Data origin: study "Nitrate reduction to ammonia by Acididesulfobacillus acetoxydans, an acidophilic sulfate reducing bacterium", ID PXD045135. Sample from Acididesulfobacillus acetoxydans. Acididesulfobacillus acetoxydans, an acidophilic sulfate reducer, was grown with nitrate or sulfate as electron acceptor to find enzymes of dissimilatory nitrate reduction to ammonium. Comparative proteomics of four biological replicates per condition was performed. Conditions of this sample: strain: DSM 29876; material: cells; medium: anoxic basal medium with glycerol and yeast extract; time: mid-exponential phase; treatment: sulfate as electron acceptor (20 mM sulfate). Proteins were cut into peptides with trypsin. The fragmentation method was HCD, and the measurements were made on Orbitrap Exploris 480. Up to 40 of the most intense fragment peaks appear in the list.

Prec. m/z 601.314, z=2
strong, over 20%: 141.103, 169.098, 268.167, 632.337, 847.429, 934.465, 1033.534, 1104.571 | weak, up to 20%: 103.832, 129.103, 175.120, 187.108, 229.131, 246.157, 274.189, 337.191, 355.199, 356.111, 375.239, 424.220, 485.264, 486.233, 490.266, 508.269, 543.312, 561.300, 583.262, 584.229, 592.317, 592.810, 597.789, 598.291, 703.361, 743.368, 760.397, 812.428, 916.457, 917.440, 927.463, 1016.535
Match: PAVSSQAADSLR
Conf.: 0.99
Modifications: none; Molecular formula: C49H84N16O19; Bonds covered: 10 of 11; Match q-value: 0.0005; Taxon: Acididesulfobacillus acetoxydans; Residues whose order the peaks leave open: S10-L11
Marked peaks: y1 = 175.120 | y3 = 375.239 | y4 = 490.266 | y5 = 561.300 | y6 = 632.337 | y7 = 760.397 | y8 = 847.429 | y8²⁺ = 424.220 | y9 = 934.465 | y10 = 1033.534 | y11 = 1104.571 | b2 = 169.098 | b3 = 268.167 | b4 = 355.199 | y7-NH3 = 743.368 | y9-H2O = 916.457 | y9-NH3 = 917.440 | y10-H2O²⁺ = 508.269 | b4-H2O = 337.191 | a2 = 141.103 | int VS = 187.108